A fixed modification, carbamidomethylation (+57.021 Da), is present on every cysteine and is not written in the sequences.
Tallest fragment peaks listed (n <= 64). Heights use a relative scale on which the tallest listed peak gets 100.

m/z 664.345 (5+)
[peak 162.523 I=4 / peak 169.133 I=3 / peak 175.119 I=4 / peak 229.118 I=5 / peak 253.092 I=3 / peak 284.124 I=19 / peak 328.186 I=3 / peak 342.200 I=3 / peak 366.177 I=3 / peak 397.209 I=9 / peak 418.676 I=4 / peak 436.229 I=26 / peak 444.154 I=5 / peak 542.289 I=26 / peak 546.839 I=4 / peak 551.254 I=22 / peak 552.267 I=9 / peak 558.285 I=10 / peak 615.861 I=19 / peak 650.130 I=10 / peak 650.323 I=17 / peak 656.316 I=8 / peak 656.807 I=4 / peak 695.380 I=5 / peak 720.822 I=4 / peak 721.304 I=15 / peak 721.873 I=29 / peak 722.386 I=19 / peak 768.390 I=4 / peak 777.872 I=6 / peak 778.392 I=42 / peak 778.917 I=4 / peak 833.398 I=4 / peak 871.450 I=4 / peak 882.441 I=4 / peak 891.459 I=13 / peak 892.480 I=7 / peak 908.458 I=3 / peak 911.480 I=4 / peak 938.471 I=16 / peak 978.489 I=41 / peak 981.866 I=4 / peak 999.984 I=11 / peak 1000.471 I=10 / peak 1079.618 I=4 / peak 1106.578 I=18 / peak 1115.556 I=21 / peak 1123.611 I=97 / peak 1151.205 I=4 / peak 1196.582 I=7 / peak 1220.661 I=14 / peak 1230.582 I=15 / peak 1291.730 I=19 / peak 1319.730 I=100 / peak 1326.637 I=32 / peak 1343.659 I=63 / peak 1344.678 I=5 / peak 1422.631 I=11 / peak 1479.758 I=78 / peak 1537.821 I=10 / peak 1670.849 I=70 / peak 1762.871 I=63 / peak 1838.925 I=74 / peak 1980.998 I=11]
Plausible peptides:
- KLQGDPEKINPVCPADLVIDHSIQVDFNR (prob. 0.99)
Mods: only the fixed ones
Calculated mass: 3316.6874 Da
Intensity explained: 83%
Bond coverage: 20 of 28
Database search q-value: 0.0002
Protein: Cytoplasmic aconitate hydratase (aco1, A0A6P6KIP2)
Protein positions: 106-134
Precursor neutral mass: 3316.689 Da
Residues whose order the peaks leave open: K1-D5, P6-E7, K8-N10, F27-N28
Peak annotations:
[peak 162.523 I=4 (?) / peak 169.133 I=3 (?) / peak 175.119 I=4 (y1) / peak 229.118 I=5 (internal-DL) / peak 253.092 I=3 (internal-DH) / peak 284.124 I=19 (internal-PAD) / peak 328.186 I=3 (internal-DLV) / peak 342.200 I=3 (?) / peak 366.177 I=3 (internal-IDH) / peak 397.209 I=9 (internal-PADL) / peak 418.676 I=4 (?) / peak 436.229 I=26 (y3) / peak 444.154 I=5 (internal-CPAD) / peak 542.289 I=26 (b5) / peak 546.839 I=4 (?) / peak 551.254 I=22 (y4) / peak 552.267 I=9 (?) / peak 558.285 I=10 (y9++) / peak 615.861 I=19 (?) / peak 650.130 I=10 (?) / peak 650.323 I=17 (y5) / peak 656.316 I=8 (?) / peak 656.807 I=4 (?) / peak 695.380 I=5 (?) / peak 720.822 I=4 (?) / peak 721.304 I=15 (?) / peak 721.873 I=29 (y12++) / peak 722.386 I=19 (?) / peak 768.390 I=4 (b7) / peak 777.872 I=6 (?) / peak 778.392 I=42 (y6) / peak 778.917 I=4 (?) / peak 833.398 I=4 (?) / peak 871.450 I=4 (y15++) / peak 882.441 I=4 (?) / peak 891.459 I=13 (y7) / peak 892.480 I=7 (?) / peak 908.458 I=3 (?) / peak 911.480 I=4 (?) / peak 938.471 I=16 (b17++) / peak 978.489 I=41 (y8) / peak 981.866 I=4 (?) / peak 999.984 I=11 (y17++) / peak 1000.471 I=10 (?) / peak 1079.618 I=4 (?) / peak 1106.578 I=18 (b10-NH3) / peak 1115.556 I=21 (y9) / peak 1123.611 I=97 (b10) / peak 1151.205 I=4 (?) / peak 1196.582 I=7 (?) / peak 1220.661 I=14 (b11) / peak 1230.582 I=15 (y10) / peak 1291.730 I=19 (a12) / peak 1319.730 I=100 (b12) / peak 1326.637 I=32 (y11-NH3) / peak 1343.659 I=63 (y11) / peak 1344.678 I=5 (?) / peak 1422.631 I=11 (?) / peak 1479.758 I=78 (b13) / peak 1537.821 I=10 (y13-H2O) / peak 1670.849 I=70 (y14) / peak 1762.871 I=63 (b16) / peak 1838.925 I=74 (y16) / peak 1980.998 I=11 (?)]

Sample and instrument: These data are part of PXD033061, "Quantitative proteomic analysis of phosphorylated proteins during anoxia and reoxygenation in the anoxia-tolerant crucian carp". Species sampled: Carassius carassius. Sample details: material: brain; extract: phosphopeptides (TiO2 enrichment). The protease here was trypsin. Tandem mass spectra were obtained on Q Exactive.